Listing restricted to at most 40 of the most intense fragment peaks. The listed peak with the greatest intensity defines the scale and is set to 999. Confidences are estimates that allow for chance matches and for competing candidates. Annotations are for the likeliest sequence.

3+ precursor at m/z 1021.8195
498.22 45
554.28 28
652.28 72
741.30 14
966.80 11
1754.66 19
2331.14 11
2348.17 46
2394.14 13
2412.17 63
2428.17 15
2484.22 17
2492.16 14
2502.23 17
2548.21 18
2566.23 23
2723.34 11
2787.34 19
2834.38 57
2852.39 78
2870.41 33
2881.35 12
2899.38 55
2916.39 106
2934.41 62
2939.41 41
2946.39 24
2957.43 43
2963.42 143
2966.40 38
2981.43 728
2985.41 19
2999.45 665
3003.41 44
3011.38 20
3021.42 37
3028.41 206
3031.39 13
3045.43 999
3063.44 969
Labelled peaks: none
Peptide call: unknown
Neutral mass: 3062.437 Da

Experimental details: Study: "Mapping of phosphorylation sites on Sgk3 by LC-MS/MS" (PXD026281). The sample analysed here came from Homo sapiens. The sample: strain: HEK 293T cells (expression host); material: purified recombinant Sgk3 protein; extract: GluC digest. Proteolysis was carried out with Glu-C. Which instrument? Q Exactive. Fragments with a clear isotope pattern were recalculated as singly charged ions.